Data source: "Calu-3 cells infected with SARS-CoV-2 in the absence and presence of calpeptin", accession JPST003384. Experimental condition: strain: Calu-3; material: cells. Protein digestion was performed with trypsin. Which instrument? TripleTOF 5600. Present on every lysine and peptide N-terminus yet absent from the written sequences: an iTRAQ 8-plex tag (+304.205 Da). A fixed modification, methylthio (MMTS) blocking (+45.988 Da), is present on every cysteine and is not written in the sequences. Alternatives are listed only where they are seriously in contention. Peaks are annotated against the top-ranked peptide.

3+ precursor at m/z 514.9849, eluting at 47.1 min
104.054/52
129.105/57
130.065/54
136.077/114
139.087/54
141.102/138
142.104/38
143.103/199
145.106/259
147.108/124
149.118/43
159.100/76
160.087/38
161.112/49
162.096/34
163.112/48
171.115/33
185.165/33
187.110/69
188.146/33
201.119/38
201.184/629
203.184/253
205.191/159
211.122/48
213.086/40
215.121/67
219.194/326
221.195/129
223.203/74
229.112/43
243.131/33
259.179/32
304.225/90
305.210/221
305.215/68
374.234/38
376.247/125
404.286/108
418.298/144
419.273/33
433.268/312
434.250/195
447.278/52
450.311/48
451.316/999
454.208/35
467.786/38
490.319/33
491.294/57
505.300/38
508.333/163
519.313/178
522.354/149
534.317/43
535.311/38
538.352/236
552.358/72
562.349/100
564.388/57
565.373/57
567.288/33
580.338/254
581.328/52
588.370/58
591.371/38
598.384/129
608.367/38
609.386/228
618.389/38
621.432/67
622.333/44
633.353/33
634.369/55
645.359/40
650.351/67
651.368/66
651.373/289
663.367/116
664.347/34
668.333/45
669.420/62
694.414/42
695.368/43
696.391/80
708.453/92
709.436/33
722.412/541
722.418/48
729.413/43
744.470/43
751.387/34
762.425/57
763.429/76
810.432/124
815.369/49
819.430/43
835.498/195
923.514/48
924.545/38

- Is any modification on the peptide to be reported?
  None to report.

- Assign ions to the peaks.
  451.316: y1
722.412: b4
433.268: b1
651.373: b3
580.338: b2
538.352: y2
609.386: y3
305.210: intact tag
835.498: b5
708.453: y4
694.414: a4
591.371: y3-H2O

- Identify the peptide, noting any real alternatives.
  * QFAALVASK | 0.99

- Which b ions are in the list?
  b1, b2, b3, b4 and b5.

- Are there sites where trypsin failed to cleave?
  Count: 0.

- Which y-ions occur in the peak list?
  y1, y2, y3 and y4.